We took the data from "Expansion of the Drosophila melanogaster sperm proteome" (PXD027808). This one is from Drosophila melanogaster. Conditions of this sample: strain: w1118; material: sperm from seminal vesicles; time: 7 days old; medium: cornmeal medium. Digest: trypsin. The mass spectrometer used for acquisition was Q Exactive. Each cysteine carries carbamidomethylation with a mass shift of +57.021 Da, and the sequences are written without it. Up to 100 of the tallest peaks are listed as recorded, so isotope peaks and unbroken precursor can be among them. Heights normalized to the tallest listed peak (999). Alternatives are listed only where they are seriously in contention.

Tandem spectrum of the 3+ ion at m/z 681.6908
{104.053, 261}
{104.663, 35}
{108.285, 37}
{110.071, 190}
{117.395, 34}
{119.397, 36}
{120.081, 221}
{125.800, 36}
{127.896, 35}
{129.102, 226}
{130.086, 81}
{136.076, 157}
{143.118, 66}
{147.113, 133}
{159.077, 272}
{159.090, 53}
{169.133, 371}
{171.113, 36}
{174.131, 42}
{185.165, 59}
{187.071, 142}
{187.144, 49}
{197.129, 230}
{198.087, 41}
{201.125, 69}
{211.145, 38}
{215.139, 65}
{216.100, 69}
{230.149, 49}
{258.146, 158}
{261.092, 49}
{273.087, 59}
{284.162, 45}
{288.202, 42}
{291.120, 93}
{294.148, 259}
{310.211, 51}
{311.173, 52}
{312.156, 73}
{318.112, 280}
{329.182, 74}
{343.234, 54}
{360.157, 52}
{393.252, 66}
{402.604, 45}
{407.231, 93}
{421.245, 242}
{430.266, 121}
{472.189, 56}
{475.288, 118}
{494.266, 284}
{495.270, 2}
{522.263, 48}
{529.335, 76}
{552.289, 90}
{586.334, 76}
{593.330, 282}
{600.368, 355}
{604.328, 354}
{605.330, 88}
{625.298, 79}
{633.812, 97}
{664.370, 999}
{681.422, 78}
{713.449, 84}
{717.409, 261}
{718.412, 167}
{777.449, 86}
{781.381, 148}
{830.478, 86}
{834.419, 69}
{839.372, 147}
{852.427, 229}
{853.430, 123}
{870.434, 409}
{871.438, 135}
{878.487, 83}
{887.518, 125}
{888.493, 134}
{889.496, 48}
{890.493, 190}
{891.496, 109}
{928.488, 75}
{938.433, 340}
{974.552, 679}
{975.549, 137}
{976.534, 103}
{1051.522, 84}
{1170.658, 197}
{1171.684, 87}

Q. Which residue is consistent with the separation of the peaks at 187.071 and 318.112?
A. Peak-to-peak difference 131.041; matches methionine (M), residue mass 131.040.

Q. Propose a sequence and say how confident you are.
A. DAMVEVHGVLNTIAVSLM(ox)K (confidence 99%)

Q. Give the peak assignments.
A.
104.05 imm(M)
110.07 imm(H)
129.10 y1-H2O
130.09 y1-NH3
143.12 int AV-CO
147.11 y1
159.08 a2
171.11 int AV
187.07 b2
187.14 int TI-CO
197.13 int TI-H2O
201.13 int SL
215.14 int TI
230.15 y2-CH4SO
258.15 int AVS
294.15 y2
311.17 int LNT-H2O
318.11 b3
329.18 int LNT
343.23 y3-CH4SO
360.16 int MVE
407.23 y3
430.27 y4-CH4SO
494.27 y4
495.27 y4 13C
529.34 y5-CH4SO
593.33 y5
600.37 y6-CH4SO
625.30 b12-NH3++
633.81 b12++
664.37 y6
777.45 y7
839.37 b8
878.49 y8
938.43 b9
1051.52 b10
Likely interfering peptide: QPLVMETAPVSGLLESLQK (3+, m/z 680.71): y4 475.29, y5 604.33, y6 717.41, b8 870.43, y8 887.52, y9 974.55